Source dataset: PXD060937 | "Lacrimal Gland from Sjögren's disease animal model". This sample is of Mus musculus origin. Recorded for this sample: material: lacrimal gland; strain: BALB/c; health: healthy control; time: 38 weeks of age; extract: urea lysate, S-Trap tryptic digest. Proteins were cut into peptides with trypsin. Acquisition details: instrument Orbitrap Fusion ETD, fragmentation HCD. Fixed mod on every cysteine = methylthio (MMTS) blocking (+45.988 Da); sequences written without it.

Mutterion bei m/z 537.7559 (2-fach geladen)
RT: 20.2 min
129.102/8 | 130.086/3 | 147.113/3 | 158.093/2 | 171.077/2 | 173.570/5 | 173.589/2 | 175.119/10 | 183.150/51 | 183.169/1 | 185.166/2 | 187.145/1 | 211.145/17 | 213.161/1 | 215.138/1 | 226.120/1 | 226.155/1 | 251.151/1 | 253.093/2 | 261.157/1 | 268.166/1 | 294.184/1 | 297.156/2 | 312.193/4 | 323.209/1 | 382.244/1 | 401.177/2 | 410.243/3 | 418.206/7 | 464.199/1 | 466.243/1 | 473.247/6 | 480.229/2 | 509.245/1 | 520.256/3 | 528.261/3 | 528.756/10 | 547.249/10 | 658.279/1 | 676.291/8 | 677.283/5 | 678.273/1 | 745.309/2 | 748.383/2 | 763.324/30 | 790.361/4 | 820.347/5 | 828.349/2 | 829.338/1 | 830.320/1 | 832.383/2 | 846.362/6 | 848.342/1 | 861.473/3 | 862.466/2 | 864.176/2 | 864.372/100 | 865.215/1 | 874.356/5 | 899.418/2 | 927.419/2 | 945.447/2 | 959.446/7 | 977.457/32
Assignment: PLTSEENER
Confidence in the match: secure, 99%
Alternatives: none
Modifications: none | Formula: C43H71N13O19 | Precursor mass error: -1.6 ppm | Explained intensity: 75% | Taxon: Mus musculus | Neutral mass: 1073.497 Da | Residues the ladder does not order: N7-E8
Assignments: y1 at 175.119; y3 at 418.206; y4 at 547.249; y5 at 676.291; y6 at 763.324; y7 at 864.372; y8 at 977.457; b2 at 211.145; b3 at 312.193; y1-NH3 at 158.093; y3-NH3 at 401.177; y5-H2O at 658.279; y6-H2O at 745.309; y7-H2O at 846.362; y8-H2O at 959.446; y8-H2O 2+ at 480.229; b3-H2O at 294.184; a2 at 183.150; p-H2O 2+ at 528.756; LT-CO internal at 187.145; LT internal at 215.138